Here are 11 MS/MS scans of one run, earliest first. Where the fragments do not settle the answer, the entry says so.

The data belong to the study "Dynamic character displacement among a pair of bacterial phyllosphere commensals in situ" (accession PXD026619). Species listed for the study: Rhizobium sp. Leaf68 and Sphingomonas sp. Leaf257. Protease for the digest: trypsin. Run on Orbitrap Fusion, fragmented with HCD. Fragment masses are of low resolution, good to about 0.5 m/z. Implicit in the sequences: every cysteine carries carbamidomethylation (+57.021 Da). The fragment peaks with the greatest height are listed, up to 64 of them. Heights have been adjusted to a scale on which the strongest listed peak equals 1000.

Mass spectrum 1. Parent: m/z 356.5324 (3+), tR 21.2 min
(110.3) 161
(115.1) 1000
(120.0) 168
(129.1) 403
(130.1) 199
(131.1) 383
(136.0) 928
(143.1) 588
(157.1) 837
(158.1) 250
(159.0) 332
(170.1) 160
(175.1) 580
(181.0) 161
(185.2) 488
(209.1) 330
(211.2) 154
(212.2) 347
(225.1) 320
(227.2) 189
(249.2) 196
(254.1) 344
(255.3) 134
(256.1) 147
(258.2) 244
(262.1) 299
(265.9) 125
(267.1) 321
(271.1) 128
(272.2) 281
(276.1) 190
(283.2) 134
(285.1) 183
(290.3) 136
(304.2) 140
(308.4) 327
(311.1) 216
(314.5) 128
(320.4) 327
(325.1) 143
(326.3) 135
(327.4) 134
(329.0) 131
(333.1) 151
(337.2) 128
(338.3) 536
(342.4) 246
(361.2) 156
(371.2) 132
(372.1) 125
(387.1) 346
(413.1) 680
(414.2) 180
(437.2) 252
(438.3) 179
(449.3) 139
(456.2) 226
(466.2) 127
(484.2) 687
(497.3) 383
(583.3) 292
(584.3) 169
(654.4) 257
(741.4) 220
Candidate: unknown

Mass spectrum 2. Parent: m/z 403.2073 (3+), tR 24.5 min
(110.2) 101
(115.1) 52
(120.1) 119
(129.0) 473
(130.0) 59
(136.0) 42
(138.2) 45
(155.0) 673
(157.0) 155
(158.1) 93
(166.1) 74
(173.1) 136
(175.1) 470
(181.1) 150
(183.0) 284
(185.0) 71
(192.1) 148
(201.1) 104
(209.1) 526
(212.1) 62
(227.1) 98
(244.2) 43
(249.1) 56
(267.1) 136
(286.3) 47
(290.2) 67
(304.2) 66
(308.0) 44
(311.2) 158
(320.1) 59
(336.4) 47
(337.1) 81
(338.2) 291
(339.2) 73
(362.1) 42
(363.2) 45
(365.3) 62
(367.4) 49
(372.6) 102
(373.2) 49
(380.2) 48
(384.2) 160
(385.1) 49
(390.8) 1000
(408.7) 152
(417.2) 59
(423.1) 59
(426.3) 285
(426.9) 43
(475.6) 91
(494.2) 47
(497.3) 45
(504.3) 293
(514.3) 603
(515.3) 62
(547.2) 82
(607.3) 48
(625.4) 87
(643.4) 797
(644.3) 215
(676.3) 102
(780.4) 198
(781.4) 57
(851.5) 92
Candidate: EAGVAHELPER
How sure: very high
What each peak is:
110.2 → imm. H
173.1 → a2
175.1 → y1
201.1 → b2
286.3 → y2-H2O
304.2 → y2
384.2 → y3-NH3
385.1 → y3-NH3 13C
390.8 → y6^2
426.3 → y7^2
475.6 → y8^2
497.3 → y4-NH3
504.3 → y9^2
514.3 → y4
515.3 → y4 13C
625.4 → y5-H2O
643.4 → y5
644.3 → y5 13C
780.4 → y6
781.4 → y6 13C
851.5 → y7

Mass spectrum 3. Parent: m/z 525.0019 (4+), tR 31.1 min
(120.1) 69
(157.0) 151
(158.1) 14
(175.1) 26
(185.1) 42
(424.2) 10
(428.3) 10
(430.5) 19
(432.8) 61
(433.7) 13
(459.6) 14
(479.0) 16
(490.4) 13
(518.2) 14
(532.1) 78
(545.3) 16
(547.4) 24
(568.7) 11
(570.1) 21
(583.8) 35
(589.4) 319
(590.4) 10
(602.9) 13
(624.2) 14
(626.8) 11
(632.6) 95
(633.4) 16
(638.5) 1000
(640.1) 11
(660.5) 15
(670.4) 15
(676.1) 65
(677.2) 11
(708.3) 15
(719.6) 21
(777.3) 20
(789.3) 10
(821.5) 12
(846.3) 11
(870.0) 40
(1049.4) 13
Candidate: LEGEINTYWGLLDSEDSR
How sure: low
Other candidates: ESTLSAEAATDSEICIFPR (very low)
What each peak is for the leading candidate:
157.0 → y1-H2O
175.1 → y1
589.4 → y10^2
638.5 → b11^2

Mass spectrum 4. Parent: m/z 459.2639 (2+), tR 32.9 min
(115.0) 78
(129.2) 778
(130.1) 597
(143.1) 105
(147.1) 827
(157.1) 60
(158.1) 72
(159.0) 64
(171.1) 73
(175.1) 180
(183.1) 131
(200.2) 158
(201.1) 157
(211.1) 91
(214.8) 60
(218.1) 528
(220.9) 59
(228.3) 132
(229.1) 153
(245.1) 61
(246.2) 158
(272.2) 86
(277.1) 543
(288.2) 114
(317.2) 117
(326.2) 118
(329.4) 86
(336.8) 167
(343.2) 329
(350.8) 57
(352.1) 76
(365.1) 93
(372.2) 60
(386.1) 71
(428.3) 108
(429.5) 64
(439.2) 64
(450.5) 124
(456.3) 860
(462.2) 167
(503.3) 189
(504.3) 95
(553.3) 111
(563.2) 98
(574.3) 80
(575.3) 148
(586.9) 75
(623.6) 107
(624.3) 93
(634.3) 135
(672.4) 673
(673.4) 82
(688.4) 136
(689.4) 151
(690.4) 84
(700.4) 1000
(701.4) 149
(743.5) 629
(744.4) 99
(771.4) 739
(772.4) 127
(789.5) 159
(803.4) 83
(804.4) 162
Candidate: ARDLPFAK
How sure: high
What each peak is:
129.2 → y1-H2O
147.1 → y1
200.2 → a2 or y2-H2O
211.1 → b2-NH3
218.1 → y2
228.3 → b2
277.1 → b5^2
288.2 → y5^2
326.2 → b3-NH3
343.2 → b3
350.8 → b6^2
365.1 → y3
428.3 → a4
439.2 → b4-NH3
450.5 → prec-H2O^2
456.3 → b4
462.2 → y4
553.3 → b5
575.3 → y5
690.4 → y6
700.4 → b6
701.4 → b6 13C
771.4 → b7
772.4 → b7 13C

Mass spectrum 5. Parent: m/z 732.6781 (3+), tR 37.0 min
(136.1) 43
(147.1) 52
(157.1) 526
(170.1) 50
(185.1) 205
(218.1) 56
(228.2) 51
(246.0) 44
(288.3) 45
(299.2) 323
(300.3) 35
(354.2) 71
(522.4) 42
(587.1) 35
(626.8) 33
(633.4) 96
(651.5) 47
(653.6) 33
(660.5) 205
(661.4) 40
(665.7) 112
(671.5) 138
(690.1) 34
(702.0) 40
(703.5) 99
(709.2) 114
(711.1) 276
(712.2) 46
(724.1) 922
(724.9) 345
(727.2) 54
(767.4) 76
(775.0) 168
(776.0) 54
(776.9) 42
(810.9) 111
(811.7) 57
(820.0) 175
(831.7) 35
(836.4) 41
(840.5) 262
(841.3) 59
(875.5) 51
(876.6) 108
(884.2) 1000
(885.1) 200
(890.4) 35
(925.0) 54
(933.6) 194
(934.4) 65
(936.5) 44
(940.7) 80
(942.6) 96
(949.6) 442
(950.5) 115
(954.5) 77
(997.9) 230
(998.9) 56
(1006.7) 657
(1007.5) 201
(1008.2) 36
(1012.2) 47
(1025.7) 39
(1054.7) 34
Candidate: ALNMSMNDRPTEASRPYDK
How sure: very high
What each peak is:
136.1 → imm. Y
147.1 → y1
157.1 → a2
185.1 → b2
299.2 → b3
522.4 → y4
633.4 → y16^3
660.5 → y11^2
671.5 → y17^3
709.2 → y18^3 or y12-H2O^2
775.0 → y13^2
836.4 → y7
840.5 → y14^2
884.2 → y15^2
949.6 → y16^2
997.9 → y17-NH3^2 or y17-H2O^2
1006.7 → y17^2
1025.7 → b18^2

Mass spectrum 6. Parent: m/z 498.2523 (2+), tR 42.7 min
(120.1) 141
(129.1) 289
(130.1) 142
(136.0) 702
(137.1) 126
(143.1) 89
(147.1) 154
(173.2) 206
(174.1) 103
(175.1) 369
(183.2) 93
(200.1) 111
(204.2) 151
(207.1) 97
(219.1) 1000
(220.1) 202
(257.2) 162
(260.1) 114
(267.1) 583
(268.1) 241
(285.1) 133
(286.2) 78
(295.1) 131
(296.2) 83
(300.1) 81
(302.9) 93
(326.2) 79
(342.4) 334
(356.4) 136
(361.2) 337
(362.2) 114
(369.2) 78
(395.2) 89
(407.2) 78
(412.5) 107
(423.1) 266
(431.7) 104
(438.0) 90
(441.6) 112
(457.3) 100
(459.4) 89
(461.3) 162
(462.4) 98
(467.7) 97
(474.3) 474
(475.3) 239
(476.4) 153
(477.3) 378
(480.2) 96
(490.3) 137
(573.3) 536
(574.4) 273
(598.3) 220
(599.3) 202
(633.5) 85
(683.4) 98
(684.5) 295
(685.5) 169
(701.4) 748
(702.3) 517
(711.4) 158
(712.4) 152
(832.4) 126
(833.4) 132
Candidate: YMQVLGER
How sure: very high
What each peak is:
175.1 → y1
267.1 → a2
295.1 → b2
361.2 → y3
362.2 → y3 13C
395.2 → a3
423.1 → b3
474.3 → y4
573.3 → y5
683.4 → y6-H2O
701.4 → y6
832.4 → y7

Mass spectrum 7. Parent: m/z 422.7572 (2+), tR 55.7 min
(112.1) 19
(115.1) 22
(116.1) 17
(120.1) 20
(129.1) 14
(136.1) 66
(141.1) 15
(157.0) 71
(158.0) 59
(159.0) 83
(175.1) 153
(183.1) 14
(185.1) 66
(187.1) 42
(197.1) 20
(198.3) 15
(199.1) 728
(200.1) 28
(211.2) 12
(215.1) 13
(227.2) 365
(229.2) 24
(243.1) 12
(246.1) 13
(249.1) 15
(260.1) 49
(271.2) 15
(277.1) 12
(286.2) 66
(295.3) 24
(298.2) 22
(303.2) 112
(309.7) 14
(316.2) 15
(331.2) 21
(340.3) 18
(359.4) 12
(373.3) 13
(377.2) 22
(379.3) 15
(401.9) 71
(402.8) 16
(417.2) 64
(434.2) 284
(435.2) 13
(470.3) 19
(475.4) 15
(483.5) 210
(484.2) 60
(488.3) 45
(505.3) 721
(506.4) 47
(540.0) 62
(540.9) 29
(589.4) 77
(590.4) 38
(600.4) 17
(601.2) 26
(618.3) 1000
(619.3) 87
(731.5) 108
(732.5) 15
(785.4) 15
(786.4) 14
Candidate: LLIAMGAR
How sure: very high
What each peak is:
157.0 → y1-H2O
175.1 → y1
199.1 → a2
227.2 → b2
229.2 → y2-NH3
286.2 → y3-NH3
303.2 → y3
417.2 → y4-NH3
434.2 → y4
435.2 → y4 13C
488.3 → y5-NH3
505.3 → y5
506.4 → y5 13C
601.2 → y6-NH3
618.3 → y6
619.3 → y6 13C
731.5 → y7
732.5 → y7 13C

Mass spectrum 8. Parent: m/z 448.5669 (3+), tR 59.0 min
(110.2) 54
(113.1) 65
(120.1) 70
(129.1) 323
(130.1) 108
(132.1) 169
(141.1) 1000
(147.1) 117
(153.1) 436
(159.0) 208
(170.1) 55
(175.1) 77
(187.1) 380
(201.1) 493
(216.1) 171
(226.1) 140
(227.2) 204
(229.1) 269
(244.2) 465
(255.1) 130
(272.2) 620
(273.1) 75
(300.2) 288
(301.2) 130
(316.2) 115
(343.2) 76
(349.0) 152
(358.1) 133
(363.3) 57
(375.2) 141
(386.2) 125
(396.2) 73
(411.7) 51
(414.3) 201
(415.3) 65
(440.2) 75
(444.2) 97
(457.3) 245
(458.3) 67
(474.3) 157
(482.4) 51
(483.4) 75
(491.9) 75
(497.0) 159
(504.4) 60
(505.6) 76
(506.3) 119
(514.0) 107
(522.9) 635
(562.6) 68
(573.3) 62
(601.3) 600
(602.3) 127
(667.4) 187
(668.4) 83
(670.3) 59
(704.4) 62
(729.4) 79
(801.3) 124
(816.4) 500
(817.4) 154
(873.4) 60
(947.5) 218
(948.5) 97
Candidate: LWPMSKPEMPK
How sure: very high
What each peak is:
129.1 → y1-H2O
147.1 → y1
159.0 → imm. W
226.1 → y2-H2O
227.2 → y2-NH3
244.2 → y2
272.2 → a2
300.2 → b2
349.0 → y9^3
358.1 → y3-NH3
363.3 → b6-H2O^2
375.2 → y3
474.3 → y8^2
504.4 → y4
522.9 → y9^2
601.3 → y5
602.3 → y5 13C
729.4 → y6
816.4 → y7
817.4 → y7 13C
947.5 → y8
948.5 → y8 13C

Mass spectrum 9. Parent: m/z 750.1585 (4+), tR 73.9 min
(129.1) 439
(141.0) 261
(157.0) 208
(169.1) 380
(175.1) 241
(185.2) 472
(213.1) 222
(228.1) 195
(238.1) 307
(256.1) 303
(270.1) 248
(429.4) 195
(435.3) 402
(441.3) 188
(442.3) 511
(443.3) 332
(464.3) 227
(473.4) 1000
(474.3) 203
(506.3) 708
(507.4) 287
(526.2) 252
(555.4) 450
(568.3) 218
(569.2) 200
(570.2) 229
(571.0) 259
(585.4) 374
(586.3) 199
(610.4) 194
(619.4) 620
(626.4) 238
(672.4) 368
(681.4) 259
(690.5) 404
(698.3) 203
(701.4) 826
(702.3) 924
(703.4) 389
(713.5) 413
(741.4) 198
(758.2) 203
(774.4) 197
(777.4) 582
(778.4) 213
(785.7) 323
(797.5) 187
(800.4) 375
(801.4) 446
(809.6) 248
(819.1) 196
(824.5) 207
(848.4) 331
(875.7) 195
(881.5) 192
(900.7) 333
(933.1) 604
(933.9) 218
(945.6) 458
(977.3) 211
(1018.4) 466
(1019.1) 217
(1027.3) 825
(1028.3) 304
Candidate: KISPAIAAGCSVILKPSEETPASAIAIM[+15.9949]R
How sure: high
What each peak is:
175.1 → y1
435.3 → y3
473.4 → y9^2
506.3 → y4
507.4 → y4 13C
610.4 → b6
619.4 → y5
672.4 → y6-H2O
681.4 → b7
690.5 → y6
741.4 → b22^3
777.4 → y7
778.4 → y7 13C
809.6 → b9
848.4 → y8
945.6 → y9
1027.3 → b20^2

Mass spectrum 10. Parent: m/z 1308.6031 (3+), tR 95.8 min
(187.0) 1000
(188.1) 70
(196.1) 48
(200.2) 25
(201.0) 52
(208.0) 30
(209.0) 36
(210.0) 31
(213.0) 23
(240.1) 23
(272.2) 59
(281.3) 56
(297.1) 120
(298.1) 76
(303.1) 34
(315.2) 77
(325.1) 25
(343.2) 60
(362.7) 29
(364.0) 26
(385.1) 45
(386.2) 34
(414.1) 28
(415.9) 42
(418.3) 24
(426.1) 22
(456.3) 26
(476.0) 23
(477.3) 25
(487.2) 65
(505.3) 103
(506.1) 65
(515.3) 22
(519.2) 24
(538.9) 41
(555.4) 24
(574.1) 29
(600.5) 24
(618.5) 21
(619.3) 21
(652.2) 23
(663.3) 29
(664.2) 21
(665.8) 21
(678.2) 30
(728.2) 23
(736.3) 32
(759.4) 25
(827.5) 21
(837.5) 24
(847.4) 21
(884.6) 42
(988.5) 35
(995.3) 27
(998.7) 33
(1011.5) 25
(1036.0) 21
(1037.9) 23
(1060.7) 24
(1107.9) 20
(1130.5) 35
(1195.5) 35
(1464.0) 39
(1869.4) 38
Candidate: no peptide assigned

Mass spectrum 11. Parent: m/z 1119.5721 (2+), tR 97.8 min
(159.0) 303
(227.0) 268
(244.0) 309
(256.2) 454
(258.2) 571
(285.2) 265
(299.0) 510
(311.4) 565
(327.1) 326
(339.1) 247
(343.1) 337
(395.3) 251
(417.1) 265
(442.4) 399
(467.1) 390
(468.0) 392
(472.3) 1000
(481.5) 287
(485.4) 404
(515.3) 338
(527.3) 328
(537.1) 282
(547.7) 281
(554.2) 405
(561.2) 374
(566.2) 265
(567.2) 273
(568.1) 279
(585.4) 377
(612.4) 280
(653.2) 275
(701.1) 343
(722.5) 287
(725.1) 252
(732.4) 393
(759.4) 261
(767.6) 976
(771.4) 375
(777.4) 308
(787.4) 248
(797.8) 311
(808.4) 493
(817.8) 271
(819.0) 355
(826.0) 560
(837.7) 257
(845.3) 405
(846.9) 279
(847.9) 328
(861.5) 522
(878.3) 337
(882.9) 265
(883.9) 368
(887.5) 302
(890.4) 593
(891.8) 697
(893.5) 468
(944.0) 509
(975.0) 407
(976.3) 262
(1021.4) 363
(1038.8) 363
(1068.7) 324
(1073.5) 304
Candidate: no confident match